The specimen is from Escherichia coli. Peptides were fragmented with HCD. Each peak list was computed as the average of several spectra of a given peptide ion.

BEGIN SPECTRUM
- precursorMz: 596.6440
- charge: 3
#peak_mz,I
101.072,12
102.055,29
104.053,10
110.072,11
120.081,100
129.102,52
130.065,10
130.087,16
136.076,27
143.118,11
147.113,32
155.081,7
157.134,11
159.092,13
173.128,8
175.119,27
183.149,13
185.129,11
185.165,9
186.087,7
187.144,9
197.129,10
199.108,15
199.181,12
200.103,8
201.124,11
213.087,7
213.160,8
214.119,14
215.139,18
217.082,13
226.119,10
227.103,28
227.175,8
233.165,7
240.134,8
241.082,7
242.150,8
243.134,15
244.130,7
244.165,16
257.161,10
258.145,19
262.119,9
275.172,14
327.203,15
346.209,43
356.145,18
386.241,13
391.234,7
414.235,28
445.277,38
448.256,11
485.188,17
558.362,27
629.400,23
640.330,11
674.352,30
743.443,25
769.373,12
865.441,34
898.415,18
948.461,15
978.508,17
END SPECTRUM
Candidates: {"DKGLPEEEFNALVAQK": 0.99}
Chemical formula: C79H126N20O27; Calculated mass: 1786.9101 Da; Backbone bonds with an ion: 12 of 15
Explained peaks: 120.081: imm(F), 129.102: y1-18, 346.209: y3, 445.277: y4, 147.113: y1, 102.055: imm(E), 414.235: b4, 227.103: b2-17, 558.362: y5, 743.443: y7, 629.400: y6, 258.145: y2-17, 898.415: b8, 356.145: internal-PEE, 485.188: internal-PEEE, 130.087: y1-17, 199.108: b4-17^2, 275.172: y2, 386.241: a4, 769.373: b7, 101.072: imm(Q), 640.330: b6, 185.129: internal-AL, 157.134: internal-AL-28, 226.119: b2-18, 257.161: y2-18, 262.119: internal-FN, 185.165: internal-LV-28, 200.103: internal-AQ, 213.160: internal-LV, 244.130: b2, 186.087: internal-NA